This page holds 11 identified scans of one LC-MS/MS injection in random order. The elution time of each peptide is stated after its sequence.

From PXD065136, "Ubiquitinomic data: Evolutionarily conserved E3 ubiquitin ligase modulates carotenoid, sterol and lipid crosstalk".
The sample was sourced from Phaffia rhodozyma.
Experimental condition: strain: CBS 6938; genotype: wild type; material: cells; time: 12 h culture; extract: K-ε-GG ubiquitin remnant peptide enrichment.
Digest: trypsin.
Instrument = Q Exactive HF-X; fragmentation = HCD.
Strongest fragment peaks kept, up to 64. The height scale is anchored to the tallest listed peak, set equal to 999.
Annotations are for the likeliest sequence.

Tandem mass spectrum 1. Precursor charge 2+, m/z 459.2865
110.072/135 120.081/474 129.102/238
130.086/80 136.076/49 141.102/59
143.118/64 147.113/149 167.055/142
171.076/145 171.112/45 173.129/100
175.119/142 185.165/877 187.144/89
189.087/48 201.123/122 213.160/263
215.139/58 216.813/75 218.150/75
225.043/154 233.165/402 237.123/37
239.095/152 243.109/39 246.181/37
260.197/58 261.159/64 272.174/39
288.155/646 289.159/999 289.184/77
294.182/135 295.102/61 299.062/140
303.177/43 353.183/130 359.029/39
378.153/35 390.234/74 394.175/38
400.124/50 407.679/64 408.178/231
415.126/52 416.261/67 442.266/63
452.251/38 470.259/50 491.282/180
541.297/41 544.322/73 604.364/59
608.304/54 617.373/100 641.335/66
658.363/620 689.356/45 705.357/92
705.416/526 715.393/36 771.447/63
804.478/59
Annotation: 147.11 = y1 +K, 218.15 = y2 +A, 289.18 = y3 +A, 390.23 = y4 +T, 491.28 = y5 +T, 604.36 = y6 +L, 705.42 = y7 +T, 804.48 = y8 +V, 213.16 = b2 +LV, 129.10 = y1-H2O, 130.09 = y1-NH3, 201.12 = y2-NH3, 185.17 = a2
Peptide call: LVTLTTAAK
How sure: 99%
Apparently also in the isolation window: FINQLQR (2+, m/z 459.76): 175.12 = y1, 261.16 = b2, 303.18 = y2, 416.26 = y3, 544.32 = y4, 658.36 = y5, 771.45 = y6
Retention time: 36.5 min

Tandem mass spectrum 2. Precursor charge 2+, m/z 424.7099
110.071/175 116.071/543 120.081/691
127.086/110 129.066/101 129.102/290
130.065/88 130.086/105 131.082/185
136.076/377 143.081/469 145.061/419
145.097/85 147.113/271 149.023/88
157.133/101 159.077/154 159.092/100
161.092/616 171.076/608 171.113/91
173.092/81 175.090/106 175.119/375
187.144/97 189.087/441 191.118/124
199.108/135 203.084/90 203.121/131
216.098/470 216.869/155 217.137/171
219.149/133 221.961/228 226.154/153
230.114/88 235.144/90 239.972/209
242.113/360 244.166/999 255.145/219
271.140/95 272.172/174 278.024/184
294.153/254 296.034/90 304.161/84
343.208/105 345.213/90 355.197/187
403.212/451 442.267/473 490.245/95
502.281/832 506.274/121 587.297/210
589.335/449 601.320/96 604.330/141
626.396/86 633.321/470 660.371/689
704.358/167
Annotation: 175.12 = y1 +R, 272.17 = y2 +P, 403.21 = y3 +M, 502.28 = y4 +V, 633.32 = y5 +M, 704.36 = y6 +A, 145.06 = b2 +SG, 216.10 = b3 +A, 255.15 = y2-NH3
Peptide call: SGAMVMPR
How sure: 99%
Apparently also in the isolation window: STAFPTPK (2+, m/z 424.73): 147.11 = y1, 189.09 = b2, 244.17 = y2, 345.21 = y3, 442.27 = y4, 589.34 = y5, 660.37 = y6
Retention time: 32.8 min

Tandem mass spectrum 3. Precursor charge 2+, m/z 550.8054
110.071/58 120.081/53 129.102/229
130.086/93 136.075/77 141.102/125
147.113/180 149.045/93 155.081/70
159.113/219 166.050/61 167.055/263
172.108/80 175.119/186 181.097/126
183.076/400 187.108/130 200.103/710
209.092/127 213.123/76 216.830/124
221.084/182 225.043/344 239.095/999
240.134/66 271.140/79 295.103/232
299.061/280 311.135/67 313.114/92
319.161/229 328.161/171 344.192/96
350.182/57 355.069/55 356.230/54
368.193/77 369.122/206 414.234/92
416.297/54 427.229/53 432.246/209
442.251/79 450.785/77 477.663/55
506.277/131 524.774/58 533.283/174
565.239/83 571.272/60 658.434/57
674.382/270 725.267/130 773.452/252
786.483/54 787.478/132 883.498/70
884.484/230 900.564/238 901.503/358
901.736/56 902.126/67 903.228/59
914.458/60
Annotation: 147.11 = y1 +K, 319.16 = y3 +GD, 432.25 = y4 +L, 674.38 = y5 +K(gg), 773.45 = y6 +V, 901.50 = y7 +Q, 200.10 = b2 +AQ, 328.16 = b3 +Q, 427.23 = b4 +V, 129.10 = y1-H2O, 130.09 = y1-NH3, 414.23 = y4-H2O, 883.50 = y7-H2O, 884.48 = y7-NH3, 442.25 = y7-H2O^2+, 183.08 = b2-NH3, 311.14 = b3-NH3, 172.11 = a2
Peptide call: AQQVK(gg)LGDK
How sure: 99%
Retention time: 12.3 min

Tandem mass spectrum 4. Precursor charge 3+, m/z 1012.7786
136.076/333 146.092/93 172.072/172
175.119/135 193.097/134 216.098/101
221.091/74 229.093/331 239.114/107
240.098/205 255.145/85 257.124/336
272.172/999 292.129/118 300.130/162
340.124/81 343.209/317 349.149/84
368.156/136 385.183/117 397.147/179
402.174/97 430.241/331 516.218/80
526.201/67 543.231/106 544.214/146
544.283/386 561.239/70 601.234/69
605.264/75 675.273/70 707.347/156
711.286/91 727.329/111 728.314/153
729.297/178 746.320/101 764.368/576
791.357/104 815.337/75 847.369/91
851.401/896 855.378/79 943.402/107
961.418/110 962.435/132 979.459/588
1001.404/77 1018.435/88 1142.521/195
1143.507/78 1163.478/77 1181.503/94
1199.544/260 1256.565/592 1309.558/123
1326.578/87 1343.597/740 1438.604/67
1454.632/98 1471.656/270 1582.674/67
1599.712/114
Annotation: 175.12 = y1 +R, 272.17 = y2 +P, 343.21 = y3 +A, 430.24 = y4 +S, 544.28 = y5 +N, 707.35 = y6 +Y, 764.37 = y7 +G, 851.40 = y8 +S, 979.46 = y9 +Q, 1142.52 = y10 +Y, 1199.54 = y11 +G, 1256.57 = y12 +G, 1343.60 = y13 +S, 1471.66 = y14 +Q, 1599.71 = y15 +Q, 172.07 = b2 +NG, 229.09 = b3 +G, 300.13 = b4 +A, 561.24 = b7 +GGF, 746.32 = b10 +GGA, 961.42 = b12 +SQ, 1018.44 = b13 +G, 1181.50 = b14 +Y, 1309.56 = b15 +Q, 255.15 = y2-NH3, 962.44 = y9-NH3, 1326.58 = y13-NH3, 1454.63 = y14-NH3, 727.33 = y14-H2O^2+, 1582.67 = y15-NH3, 791.36 = y15-H2O^2+, 855.38 = y16-H2O^2+, 340.12 = b5-NH3, 397.15 = b6-NH3, 543.23 = b7-H2O, 544.21 = b7-NH3, 601.23 = b8-NH3, 728.31 = b10-H2O, 729.30 = b10-NH3, 815.34 = b11-H2O, 943.40 = b12-H2O, 1001.40 = b13-NH3, 1163.48 = b14-H2O, 193.10 = int GY-CO, 216.10 = int SQ, 221.09 = int GY, 257.12 = int QQ, 292.13 = int YQ, 349.15 = int QGY, 385.18 = int QQQ, 136.08 = imm Y
Peptide call: NGGAGGFGGASQGYQQQQSGGYQSGYNSAPR
How sure: 99%
Retention time: 53.5 min

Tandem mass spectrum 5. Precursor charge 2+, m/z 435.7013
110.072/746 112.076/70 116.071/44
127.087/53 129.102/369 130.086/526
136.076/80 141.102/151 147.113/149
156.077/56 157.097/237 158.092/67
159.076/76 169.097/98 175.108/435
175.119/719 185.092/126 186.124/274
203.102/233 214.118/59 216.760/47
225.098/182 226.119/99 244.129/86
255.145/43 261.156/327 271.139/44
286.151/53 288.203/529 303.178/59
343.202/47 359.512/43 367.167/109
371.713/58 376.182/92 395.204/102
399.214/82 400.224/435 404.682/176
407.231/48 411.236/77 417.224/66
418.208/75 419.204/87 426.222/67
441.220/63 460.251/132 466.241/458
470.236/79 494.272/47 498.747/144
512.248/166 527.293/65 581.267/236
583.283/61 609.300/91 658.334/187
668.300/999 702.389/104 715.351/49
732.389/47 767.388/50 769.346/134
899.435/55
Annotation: 175.12 = y1 +R, 303.18 = y2 +Q, 466.24 = y3 +Y, 581.27 = y4 +D, 668.30 = y5 +S, 769.35 = y6 +T, 203.10 = b2 +TT, 158.09 = y1-NH3, 286.15 = y2-NH3, 185.09 = b2-H2O, 175.11 = a2, 136.08 = imm Y
Peptide call: TTSDYQR
How sure: 99%
Retention time: 7.9 min

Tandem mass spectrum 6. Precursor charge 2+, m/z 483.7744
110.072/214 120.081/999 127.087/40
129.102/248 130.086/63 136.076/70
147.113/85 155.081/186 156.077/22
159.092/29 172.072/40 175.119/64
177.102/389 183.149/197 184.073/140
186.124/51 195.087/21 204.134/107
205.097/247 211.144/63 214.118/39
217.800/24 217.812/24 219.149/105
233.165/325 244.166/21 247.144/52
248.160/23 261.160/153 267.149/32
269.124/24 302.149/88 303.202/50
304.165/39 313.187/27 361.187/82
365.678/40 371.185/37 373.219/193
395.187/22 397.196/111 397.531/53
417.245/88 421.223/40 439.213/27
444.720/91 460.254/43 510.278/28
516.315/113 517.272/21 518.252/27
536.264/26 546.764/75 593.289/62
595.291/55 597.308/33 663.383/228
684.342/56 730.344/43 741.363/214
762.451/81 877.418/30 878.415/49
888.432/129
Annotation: 147.11 = y1 +K, 204.13 = y2 +G, 303.20 = y3 +V, 417.25 = y4 +N, 516.32 = y5 +V, 663.38 = y6 +F, 762.45 = y7 +V, 205.10 = b2 +GF, 304.17 = b3 +V, 129.10 = y1-H2O, 130.09 = y1-NH3, 186.12 = y2-H2O, 373.22 = y7-NH3^2+, 177.10 = a2, 214.12 = int VN, 219.15 = int FV-CO, 247.14 = int FV, 313.19 = int VNV, 361.19 = int FVN, 460.25 = int VFVN, 120.08 = imm F
Peptide call: GFVFVNVGK
How sure: 99%
Apparently also in the isolation window: FLPGFFGSSHPTR (3+, m/z 483.91): 175.12 = y1, 261.16 = b2, 510.28 = y4, 597.31 = y5, 684.34 = y6, 741.36 = y7, 888.43 = y8
Retention time: 76.0 min

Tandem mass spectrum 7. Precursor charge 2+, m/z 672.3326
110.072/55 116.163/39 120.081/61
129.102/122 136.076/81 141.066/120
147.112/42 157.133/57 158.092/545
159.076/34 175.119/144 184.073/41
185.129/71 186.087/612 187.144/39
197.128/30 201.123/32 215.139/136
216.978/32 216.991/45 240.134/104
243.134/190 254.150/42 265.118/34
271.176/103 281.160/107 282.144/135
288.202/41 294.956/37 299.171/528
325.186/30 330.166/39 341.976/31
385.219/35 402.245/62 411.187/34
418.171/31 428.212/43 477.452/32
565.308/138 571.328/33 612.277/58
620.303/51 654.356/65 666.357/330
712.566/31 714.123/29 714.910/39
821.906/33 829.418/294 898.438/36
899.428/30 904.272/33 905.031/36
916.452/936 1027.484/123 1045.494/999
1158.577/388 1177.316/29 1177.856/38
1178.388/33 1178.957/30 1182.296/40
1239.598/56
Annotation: 175.12 = y1 +R, 288.20 = y2 +L, 402.25 = y3 +N, 565.31 = y4 +Y, 666.36 = y5 +T, 829.42 = y6 +Y, 916.45 = y7 +S, 1045.49 = y8 +E, 1158.58 = y9 +L, 186.09 = b2 +NA, 299.17 = b3 +L, 428.21 = b4 +E, 385.22 = y3-NH3, 898.44 = y7-H2O, 899.43 = y7-NH3, 1027.48 = y8-H2O, 281.16 = b3-H2O, 282.14 = b3-NH3, 411.19 = b4-NH3, 158.09 = a2, 271.18 = a3, 157.13 = int AL-CO, 185.13 = int AL, 215.14 = int LE-CO, 243.13 = int LE, 265.12 = int YT, 330.17 = int LES, 136.08 = imm Y
Peptide call: NALESYTYNLR
How sure: 99%
Retention time: 72.0 min

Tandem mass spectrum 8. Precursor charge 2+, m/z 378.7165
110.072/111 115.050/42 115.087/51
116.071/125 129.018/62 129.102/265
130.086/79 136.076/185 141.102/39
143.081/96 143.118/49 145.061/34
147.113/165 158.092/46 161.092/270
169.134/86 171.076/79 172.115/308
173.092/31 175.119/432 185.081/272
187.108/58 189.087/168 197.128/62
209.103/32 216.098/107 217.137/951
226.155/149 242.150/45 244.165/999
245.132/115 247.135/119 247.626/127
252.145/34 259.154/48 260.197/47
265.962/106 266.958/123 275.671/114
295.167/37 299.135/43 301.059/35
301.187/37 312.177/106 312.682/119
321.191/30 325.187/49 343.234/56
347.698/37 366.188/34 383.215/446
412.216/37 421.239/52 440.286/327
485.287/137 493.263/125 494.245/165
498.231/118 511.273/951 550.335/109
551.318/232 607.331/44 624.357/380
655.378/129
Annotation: 147.11 = y1 +K, 244.17 = y2 +P, 343.23 = y3 +V, 440.29 = y4 +P, 655.38 = y6 +SQ, 189.09 = b2 +TS, 129.10 = y1-H2O, 130.09 = y1-NH3, 226.16 = y2-H2O, 551.32 = y5-NH3, 171.08 = b2-H2O, 299.14 = b3-H2O, 161.09 = a2, 325.19 = int QPV, 412.22 = int SQPV
Peptide call: TSQPVPK
How sure: 99%
Retention time: 8.5 min

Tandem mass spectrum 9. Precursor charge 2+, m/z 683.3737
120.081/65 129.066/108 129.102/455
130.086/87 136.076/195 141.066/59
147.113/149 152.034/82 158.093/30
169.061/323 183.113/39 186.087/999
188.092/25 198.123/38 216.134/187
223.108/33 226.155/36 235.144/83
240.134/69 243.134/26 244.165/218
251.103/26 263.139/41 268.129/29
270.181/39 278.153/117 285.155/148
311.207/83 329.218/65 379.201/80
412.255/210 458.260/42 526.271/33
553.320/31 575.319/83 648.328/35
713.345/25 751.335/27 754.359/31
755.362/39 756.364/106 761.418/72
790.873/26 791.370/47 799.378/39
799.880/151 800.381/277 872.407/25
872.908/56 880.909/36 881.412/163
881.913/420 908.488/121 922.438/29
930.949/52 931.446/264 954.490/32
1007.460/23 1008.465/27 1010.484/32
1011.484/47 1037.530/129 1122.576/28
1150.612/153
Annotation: 147.11 = y1 +K, 244.17 = y2 +P, 412.26 = y4 +PA, 575.32 = y5 +Y, 761.42 = y7 +SV, 908.49 = y8 +F, 1037.53 = y9 +E, 1150.61 = y10 +L, 216.13 = b2 +SK, 329.22 = b3 +L, 458.26 = b4 +E, 954.49 = b8, 526.27 = b9^2+ +P, 1122.58 = b10 +A, 129.10 = y1-H2O, 130.09 = y1-NH3, 226.16 = y2-H2O, 198.12 = b2-H2O, 311.21 = b3-H2O, 120.08 = imm F, 136.08 = imm Y
Peptide call: SKLEFSVYPAPK
How sure: 99%
Retention time: 62.8 min

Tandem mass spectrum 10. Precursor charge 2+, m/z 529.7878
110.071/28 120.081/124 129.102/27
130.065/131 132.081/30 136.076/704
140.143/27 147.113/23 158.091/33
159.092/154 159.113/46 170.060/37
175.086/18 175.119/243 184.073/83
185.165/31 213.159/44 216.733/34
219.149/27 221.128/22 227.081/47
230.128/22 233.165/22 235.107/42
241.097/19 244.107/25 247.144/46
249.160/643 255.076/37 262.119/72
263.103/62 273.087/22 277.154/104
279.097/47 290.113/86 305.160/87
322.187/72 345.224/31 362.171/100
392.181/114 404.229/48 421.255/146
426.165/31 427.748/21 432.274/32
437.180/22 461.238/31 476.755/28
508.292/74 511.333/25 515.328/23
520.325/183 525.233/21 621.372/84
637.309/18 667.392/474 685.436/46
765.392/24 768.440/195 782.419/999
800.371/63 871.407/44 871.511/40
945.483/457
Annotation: 175.12 = y1 +R, 322.19 = y2 +F, 421.26 = y3 +V, 520.33 = y4 +V, 667.39 = y5 +F, 782.42 = y6 +D, 945.48 = y7 +Y, 277.15 = b2 +IY, 392.18 = b3 +D, 158.09 = y1-NH3, 305.16 = y2-NH3, 404.23 = y3-NH3, 765.39 = y6-NH3, 249.16 = a2, 219.15 = int FV-CO, 235.11 = int DF-CO, 247.14 = int FV, 263.10 = int DF, 279.10 = int YD, 362.17 = int DFV, 426.17 = int YDF, 461.24 = int DFVV, 525.23 = int YDFV, 120.08 = imm F, 136.08 = imm Y
Peptide call: IYDFVVFR
How sure: 99%
Retention time: 86.2 min

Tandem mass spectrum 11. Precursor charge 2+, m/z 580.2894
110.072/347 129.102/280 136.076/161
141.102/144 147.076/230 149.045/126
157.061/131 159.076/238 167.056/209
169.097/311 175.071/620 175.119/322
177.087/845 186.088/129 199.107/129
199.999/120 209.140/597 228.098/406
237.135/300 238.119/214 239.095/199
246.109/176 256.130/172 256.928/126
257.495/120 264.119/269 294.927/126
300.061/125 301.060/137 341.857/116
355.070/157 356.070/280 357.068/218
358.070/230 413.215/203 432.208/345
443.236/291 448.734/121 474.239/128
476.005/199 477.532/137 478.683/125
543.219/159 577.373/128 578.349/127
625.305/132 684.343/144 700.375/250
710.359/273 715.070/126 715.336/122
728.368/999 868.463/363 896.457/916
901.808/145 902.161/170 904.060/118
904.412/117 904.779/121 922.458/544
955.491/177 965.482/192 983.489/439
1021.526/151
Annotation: 177.09 = y2 +SA, 264.12 = y3 +S, 432.21 = y5 +PA, 186.09 = b2 +AN, 443.24 = b4 +TR, 728.37 = b7 +PST, 413.22 = b8^2+ +P, 896.46 = b9 +A, 448.73 = b9^2+, 983.49 = b10 +S, 159.08 = y2-H2O, 246.11 = y3-H2O, 710.36 = b7-H2O, 965.48 = b10-H2O, 700.38 = a7, 868.46 = a9, 955.49 = a10, 238.12 = int PAS-H2O, 256.13 = int PAS
Peptide call: ANTRPSTPASSA
How sure: 99%
Retention time: 12.6 min